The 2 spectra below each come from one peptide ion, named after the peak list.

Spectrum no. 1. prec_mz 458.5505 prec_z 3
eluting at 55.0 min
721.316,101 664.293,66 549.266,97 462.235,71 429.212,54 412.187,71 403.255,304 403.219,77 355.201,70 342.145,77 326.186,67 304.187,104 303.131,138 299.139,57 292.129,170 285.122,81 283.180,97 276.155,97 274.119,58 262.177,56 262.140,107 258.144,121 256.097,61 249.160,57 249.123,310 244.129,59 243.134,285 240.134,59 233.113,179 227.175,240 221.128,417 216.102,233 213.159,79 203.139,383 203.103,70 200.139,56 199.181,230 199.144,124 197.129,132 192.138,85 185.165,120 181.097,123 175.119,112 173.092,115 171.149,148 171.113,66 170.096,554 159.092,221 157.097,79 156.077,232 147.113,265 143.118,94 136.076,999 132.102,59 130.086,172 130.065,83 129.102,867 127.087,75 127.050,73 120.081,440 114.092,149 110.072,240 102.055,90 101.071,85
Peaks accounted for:
147.11  y1 +K
276.16  y2 +E
462.24  y3 +W
549.27  y4 +S
664.29  y5 +D
721.32  y6 +G
249.12  b2 +TF
412.19  b3 +Y
129.10  y1-H2O
130.09  y1-NH3
258.14  y2-H2O
221.13  a2
101.07  imm(Q)
102.06  imm(E)
120.08  imm(F)
136.08  imm(Y)
159.09  imm(W)
Shortlist:
1. TFYQIGDSWEK - 0.99

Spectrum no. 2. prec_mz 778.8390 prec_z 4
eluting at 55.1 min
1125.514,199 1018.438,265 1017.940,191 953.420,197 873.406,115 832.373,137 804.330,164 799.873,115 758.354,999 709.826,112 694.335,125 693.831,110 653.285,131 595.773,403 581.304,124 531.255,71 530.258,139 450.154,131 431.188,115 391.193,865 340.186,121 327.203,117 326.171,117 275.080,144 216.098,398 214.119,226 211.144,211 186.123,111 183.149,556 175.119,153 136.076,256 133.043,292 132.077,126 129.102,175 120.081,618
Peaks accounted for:
391.19  y3 +SRE
595.77  y10++
653.29  y11++ +D
709.83  y12++ +L
758.35  y13++ +P
216.10  b2 +TN
431.19  b4 +TN
530.26  b5 +V
804.33  b7 +NC(cam)
183.15  int. PI-CO
186.12  int. NV-CO
211.14  int. PI
214.12  int. NV
275.08  int. NC(cam)
326.17  int. PLD
340.19  int. PIE
120.08  imm(F)
133.04  imm(C(cam))
Shortlist:
1. TNTNVNC(cam)PIEC(cam)FM(ox)PLDVQADRDDSRE - 0.90

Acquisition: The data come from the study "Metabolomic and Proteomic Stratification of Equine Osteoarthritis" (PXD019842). Organism of origin: Equus caballus. Sample conditions: material: synovial fluid; extract: ProteoMiner depleted. The peptides come from proteins digested with trypsin. Source instrument: Q Exactive.